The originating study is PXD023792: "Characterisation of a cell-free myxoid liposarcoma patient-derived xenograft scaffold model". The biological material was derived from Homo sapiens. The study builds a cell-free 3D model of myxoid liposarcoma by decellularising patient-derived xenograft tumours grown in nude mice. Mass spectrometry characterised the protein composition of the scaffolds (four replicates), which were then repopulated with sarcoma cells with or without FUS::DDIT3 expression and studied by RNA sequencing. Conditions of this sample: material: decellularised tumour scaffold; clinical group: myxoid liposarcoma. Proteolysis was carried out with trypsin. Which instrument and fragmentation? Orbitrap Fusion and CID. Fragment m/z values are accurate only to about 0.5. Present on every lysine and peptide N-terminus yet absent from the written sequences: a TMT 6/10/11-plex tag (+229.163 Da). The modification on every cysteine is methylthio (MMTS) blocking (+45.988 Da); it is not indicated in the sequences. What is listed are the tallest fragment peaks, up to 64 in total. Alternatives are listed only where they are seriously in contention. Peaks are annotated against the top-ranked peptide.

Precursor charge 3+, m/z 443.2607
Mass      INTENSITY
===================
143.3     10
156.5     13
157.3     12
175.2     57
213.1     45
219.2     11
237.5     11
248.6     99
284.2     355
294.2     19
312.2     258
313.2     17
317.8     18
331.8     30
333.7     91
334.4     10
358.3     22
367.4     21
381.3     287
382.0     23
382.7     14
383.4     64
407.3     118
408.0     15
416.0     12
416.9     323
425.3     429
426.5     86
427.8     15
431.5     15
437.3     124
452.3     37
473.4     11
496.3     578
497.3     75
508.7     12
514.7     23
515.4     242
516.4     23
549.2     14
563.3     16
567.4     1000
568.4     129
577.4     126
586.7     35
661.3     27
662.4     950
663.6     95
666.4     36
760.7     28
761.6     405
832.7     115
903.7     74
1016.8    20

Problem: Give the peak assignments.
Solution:
| m/z | ion |
|---|---|
| 175.2 | y1 |
| 312.2 | y2 |
| 425.3 | y3 |
| 213.1 | y3^2 |
| 496.3 | y4 |
| 248.6 | y4^2 |
| 567.4 | y5 |
| 284.2 | y5^2 |
| 666.4 | y6 |
| 333.7 | y6^2 |
| 515.4 | b3 |
| 662.4 | b4 |
| 331.8 | b4^2 |
| 761.6 | b5 |
| 381.3 | b5^2 |
| 832.7 | b6 |
| 416.9 | b6^2 |
| 903.7 | b7 |
| 452.3 | b7^2 |
| 1016.8 | b8 |
| 577.4 | b9^2 |
| 407.3 | y7^2 or y3-18 |
| 437.3 | precursor-18^3 |
| 426.5 | y3 13C |
| 516.4 | b3 13C |
| 568.4 | y5 13C |

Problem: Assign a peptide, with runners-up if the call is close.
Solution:
* LGDFVAALHR [confident]

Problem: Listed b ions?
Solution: b3, b4, b5, b6, b7, b8 and b9.

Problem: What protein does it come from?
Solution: Atrial natriuretic peptide receptor 1 (NPR1, P16066), residues 165 to 174.

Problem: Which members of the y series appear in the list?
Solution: y1, y2, y3, y4, y5 and y6.